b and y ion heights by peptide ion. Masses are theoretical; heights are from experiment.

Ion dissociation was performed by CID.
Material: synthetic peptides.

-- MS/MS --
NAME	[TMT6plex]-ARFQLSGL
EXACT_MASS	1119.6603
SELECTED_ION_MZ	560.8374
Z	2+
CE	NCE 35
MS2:
Ion at 189.123, int. 181 y2
Ion at 276.155, int. 298 y3
Ion at 301.207, int. 85 b1
Ion at 366.721, int. 606 b4(2+)
Ion at 389.239, int. 96 y4
Ion at 423.263, int. 521 b5(2+)
Ion at 457.308, int. 404 b2
Ion at 466.779, int. 999 b6(2+)
Ion at 495.290, int. 978 b7(2+)
Ion at 517.298, int. 128 y5
Ion at 604.377, int. 191 b3
Ion at 732.435, int. 213 b4
Ion at 820.468, int. 138 y7
Ion at 845.519, int. 298 b5
Ion at 932.552, int. 181 b6
Ion at 989.573, int. 128 b7

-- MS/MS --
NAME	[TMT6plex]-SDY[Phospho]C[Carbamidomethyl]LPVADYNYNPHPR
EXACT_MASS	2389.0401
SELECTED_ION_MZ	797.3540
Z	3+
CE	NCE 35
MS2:
Ion at 272.172, int. 140 y2
Ion at 317.202, int. 20 b1
Ion at 392.198, int. 30 y6(2+)
Ion at 409.231, int. 40 y3
Ion at 432.229, int. 50 b2
Ion at 449.220, int. 40 y7(2+)
Ion at 506.283, int. 390 y4
Ion at 530.752, int. 150 y8(2+)
Ion at 588.265, int. 90 y9(2+)
Ion at 620.326, int. 260 y5
Ion at 623.784, int. 180 y10(2+)
Ion at 673.318, int. 50 y11(2+)
Ion at 675.259, int. 70 b3
Ion at 721.844, int. 500 y12(2+)
Ion at 778.386, int. 60 y13(2+)
Ion at 783.390, int. 230 y6
Ion at 835.289, int. 170 b4
Ion at 858.402, int. 50 y14(2+)
Ion at 897.433, int. 230 y7
Ion at 948.374, int. 999 b5
Ion at 979.916, int. 30 y15(2+)
Ion at 1037.430, int. 50 y16(2+)
Ion at 1045.426, int. 80 b6
Ion at 1060.496, int. 509 y8
Ion at 1108.472, int. 60 b16(2+)
Ion at 1144.495, int. 220 b7
Ion at 1175.523, int. 200 y9
Ion at 1215.532, int. 90 b8
Ion at 1246.560, int. 210 y10
Ion at 1330.559, int. 140 b9
Ion at 1345.628, int. 40 y11
Ion at 1442.681, int. 50 y12
Ion at 1493.622, int. 30 b10
Ion at 1607.665, int. 10 b11
Ion at 1884.771, int. 10 b13

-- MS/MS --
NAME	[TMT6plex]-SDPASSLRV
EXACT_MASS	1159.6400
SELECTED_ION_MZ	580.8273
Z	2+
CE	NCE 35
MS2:
Ion at 317.202, int. 20 b1
Ion at 387.271, int. 10 y3
Ion at 432.229, int. 929 b2
Ion at 522.288, int. 150 b8(2+)
Ion at 600.319, int. 20 b4
Ion at 687.351, int. 20 b5
Ion at 729.425, int. 999 y7
Ion at 774.383, int. 30 b6
Ion at 844.452, int. 20 y8
Ion at 887.467, int. 20 b7

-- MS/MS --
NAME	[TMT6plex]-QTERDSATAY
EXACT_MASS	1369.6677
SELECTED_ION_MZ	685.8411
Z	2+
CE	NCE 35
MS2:
Ion at 253.118, int. 40 y2
Ion at 354.166, int. 10 y3
Ion at 358.229, int. 140 b1
Ion at 430.227, int. 789 b5(2+)
Ion at 456.707, int. 60 y8(2+)
Ion at 459.276, int. 100 b2
Ion at 473.743, int. 110 b6(2+)
Ion at 507.230, int. 20 y9(2+)
Ion at 509.262, int. 120 b7(2+)
Ion at 512.235, int. 20 y5
Ion at 559.786, int. 470 b8(2+)
Ion at 588.319, int. 210 b3
Ion at 595.304, int. 999 b9(2+)
Ion at 627.262, int. 10 y6
Ion at 744.420, int. 20 b4
Ion at 783.363, int. 170 y7
Ion at 859.447, int. 80 b5
Ion at 912.406, int. 60 y8
Ion at 946.479, int. 20 b6
Ion at 1013.453, int. 180 y9
Ion at 1017.516, int. 70 b7
Ion at 1118.564, int. 50 b8
Ion at 1189.601, int. 40 b9

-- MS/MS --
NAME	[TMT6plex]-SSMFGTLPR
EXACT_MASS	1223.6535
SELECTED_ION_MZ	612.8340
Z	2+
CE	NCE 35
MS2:
Ion at 175.119, int. 105 y1
Ion at 272.172, int. 237 y2
Ion at 317.202, int. 184 b1
Ion at 385.256, int. 105 y3
Ion at 404.234, int. 184 b2
Ion at 411.221, int. 158 y7(2+)
Ion at 454.737, int. 79 y8(2+)
Ion at 486.303, int. 53 y4
Ion at 535.275, int. 368 b3
Ion at 543.325, int. 289 y5
Ion at 682.343, int. 263 b4
Ion at 690.393, int. 263 y6
Ion at 739.365, int. 184 b5
Ion at 821.434, int. 210 y7
Ion at 840.412, int. 789 b6
Ion at 908.466, int. 447 y8
Ion at 953.496, int. 999 b7
Ion at 1050.549, int. 394 b8

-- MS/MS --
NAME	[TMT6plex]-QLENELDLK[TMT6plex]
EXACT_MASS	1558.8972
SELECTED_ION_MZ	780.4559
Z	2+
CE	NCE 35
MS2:
Ion at 358.229, int. 180 b1
Ion at 359.239, int. 20 y4(2+)
Ion at 376.276, int. 160 y1
Ion at 471.313, int. 110 b2
Ion at 489.360, int. 999 y2
Ion at 600.355, int. 190 b3
Ion at 601.845, int. 30 y8(2+)
Ion at 604.387, int. 90 y3
Ion at 714.398, int. 70 b4
Ion at 717.471, int. 160 y4
Ion at 843.441, int. 180 b5
Ion at 846.513, int. 50 y5
Ion at 956.525, int. 100 b6
Ion at 960.556, int. 170 y6
Ion at 1071.552, int. 989 b7
Ion at 1089.599, int. 120 y7
Ion at 1184.636, int. 150 b8
Ion at 1202.683, int. 170 y8

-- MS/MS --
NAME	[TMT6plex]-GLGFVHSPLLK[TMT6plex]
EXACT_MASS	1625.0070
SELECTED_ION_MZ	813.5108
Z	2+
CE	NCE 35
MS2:
Ion at 287.192, int. 50 b1
Ion at 376.276, int. 280 y1
Ion at 400.276, int. 100 b2
Ion at 420.750, int. 10 b6(2+)
Ion at 457.297, int. 150 b3
Ion at 464.266, int. 20 b7(2+)
Ion at 489.360, int. 170 y2
Ion at 512.792, int. 20 b8(2+)
Ion at 569.335, int. 40 b9(2+)
Ion at 585.366, int. 30 y8(2+)
Ion at 602.444, int. 50 y3
Ion at 604.366, int. 609 b4
Ion at 613.877, int. 10 y9(2+)
Ion at 625.877, int. 10 b10(2+)
Ion at 670.419, int. 30 y10(2+)
Ion at 699.497, int. 999 y4
Ion at 703.434, int. 599 b5
Ion at 786.529, int. 639 y5
Ion at 840.493, int. 420 b6
Ion at 923.588, int. 609 y6
Ion at 927.525, int. 430 b7
Ion at 1022.656, int. 200 y7
Ion at 1024.578, int. 20 b8
Ion at 1137.662, int. 100 b9
Ion at 1169.724, int. 200 y8
Ion at 1226.746, int. 120 y9
Ion at 1250.746, int. 180 b10
Ion at 1339.830, int. 40 y10

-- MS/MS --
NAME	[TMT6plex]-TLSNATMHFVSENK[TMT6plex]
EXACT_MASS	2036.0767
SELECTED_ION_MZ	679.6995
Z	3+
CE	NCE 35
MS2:
Ion at 376.276, int. 60 y1
Ion at 444.302, int. 20 b2
Ion at 476.769, int. 20 y6(2+)
Ion at 490.319, int. 260 y2
Ion at 531.334, int. 20 b3
Ion at 543.284, int. 969 b8(2+)
Ion at 545.298, int. 230 y7(2+)
Ion at 610.818, int. 40 y8(2+)
Ion at 616.818, int. 999 b9(2+)
Ion at 619.361, int. 210 y3
Ion at 645.377, int. 50 b4
Ion at 661.342, int. 40 y9(2+)
Ion at 666.353, int. 500 b10(2+)
Ion at 696.861, int. 30 y10(2+)
Ion at 706.393, int. 699 y4
Ion at 709.869, int. 130 b11(2+)
Ion at 716.414, int. 70 b5
Ion at 774.390, int. 120 b12(2+)
Ion at 797.398, int. 20 y12(2+)
Ion at 805.462, int. 609 y5
Ion at 817.462, int. 170 b6
Ion at 831.411, int. 80 b13(2+)
Ion at 853.940, int. 60 y13(2+)
Ion at 948.502, int. 410 b7
Ion at 952.530, int. 380 y6
Ion at 1085.561, int. 40 b8
Ion at 1089.589, int. 40 y7

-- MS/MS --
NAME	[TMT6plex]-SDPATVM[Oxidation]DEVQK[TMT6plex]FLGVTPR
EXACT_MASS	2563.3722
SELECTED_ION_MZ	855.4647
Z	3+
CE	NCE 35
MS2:
Ion at 432.229, int. 777 b2
Ion at 529.309, int. 111 y5
Ion at 751.948, int. 666 y11(2+)
Ion at 1067.082, int. 999 y17(2+)
Ion at 1096.587, int. 111 b16(2+)

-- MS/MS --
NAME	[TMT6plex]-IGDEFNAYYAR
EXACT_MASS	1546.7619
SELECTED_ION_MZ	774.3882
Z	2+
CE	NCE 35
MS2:
Ion at 343.254, int. 200 b1
Ion at 400.276, int. 100 b2
Ion at 409.219, int. 20 y3
Ion at 515.303, int. 999 b3
Ion at 572.283, int. 80 y4
Ion at 574.754, int. 10 y9(2+)
Ion at 603.265, int. 40 y10(2+)
Ion at 643.320, int. 150 y5
Ion at 644.345, int. 210 b4
Ion at 757.363, int. 130 y6
Ion at 791.414, int. 40 b5
Ion at 904.431, int. 200 y7
Ion at 905.457, int. 170 b6
Ion at 976.494, int. 310 b7
Ion at 1033.474, int. 999 y8
Ion at 1139.557, int. 260 b8
Ion at 1148.501, int. 140 y9
Ion at 1205.522, int. 360 y10
Ion at 1302.620, int. 80 b9
Ion at 1373.657, int. 160 b10

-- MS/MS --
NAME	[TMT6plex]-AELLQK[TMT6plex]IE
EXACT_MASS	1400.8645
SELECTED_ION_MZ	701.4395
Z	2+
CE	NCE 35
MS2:
Ion at 301.207, int. 110 b1
Ion at 430.250, int. 230 b2
Ion at 543.334, int. 170 b3
Ion at 571.371, int. 959 b6(2+)
Ion at 618.402, int. 140 y3
Ion at 627.913, int. 999 b7(2+)
Ion at 656.418, int. 170 b4
Ion at 746.461, int. 150 y4
Ion at 784.477, int. 120 b5
Ion at 859.545, int. 170 y5
Ion at 972.629, int. 170 y6
Ion at 1101.672, int. 110 y7

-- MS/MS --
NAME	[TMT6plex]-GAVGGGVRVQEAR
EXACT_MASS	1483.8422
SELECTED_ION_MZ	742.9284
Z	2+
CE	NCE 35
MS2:
Ion at 246.156, int. 353 y2
Ion at 287.192, int. 118 b1
Ion at 358.229, int. 118 b2
Ion at 375.199, int. 235 y3
Ion at 429.251, int. 59 y7(2+)
Ion at 457.297, int. 176 b3
Ion at 457.762, int. 59 y8(2+)
Ion at 491.803, int. 118 b9(2+)
Ion at 503.257, int. 118 y4
Ion at 514.319, int. 294 b4
Ion at 514.783, int. 176 y10(2+)
Ion at 555.833, int. 118 b10(2+)
Ion at 564.318, int. 118 y11(2+)
Ion at 571.340, int. 235 b5
Ion at 599.836, int. 118 y12(2+)
Ion at 602.326, int. 176 y5
Ion at 620.354, int. 411 b11(2+)
Ion at 628.362, int. 176 b6
Ion at 655.873, int. 529 b12(2+)
Ion at 727.430, int. 999 b7
Ion at 883.531, int. 176 b8
Ion at 914.517, int. 59 y8
Ion at 971.538, int. 118 y9
Ion at 982.600, int. 59 b9
Ion at 1028.560, int. 118 y10
Ion at 1110.658, int. 118 b10
Ion at 1127.628, int. 59 y11
Ion at 1239.701, int. 940 b11
Ion at 1310.738, int. 529 b12

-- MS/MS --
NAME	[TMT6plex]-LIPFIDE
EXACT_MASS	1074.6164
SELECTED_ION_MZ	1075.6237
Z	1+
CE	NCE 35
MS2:
Ion at 343.254, int. 250 b1
Ion at 376.171, int. 10 y3
Ion at 456.338, int. 999 b2
Ion at 553.391, int. 20 b3
Ion at 620.293, int. 250 y5
Ion at 700.460, int. 250 b4
Ion at 733.377, int. 130 y6
Ion at 813.544, int. 460 b5
Ion at 928.570, int. 759 b6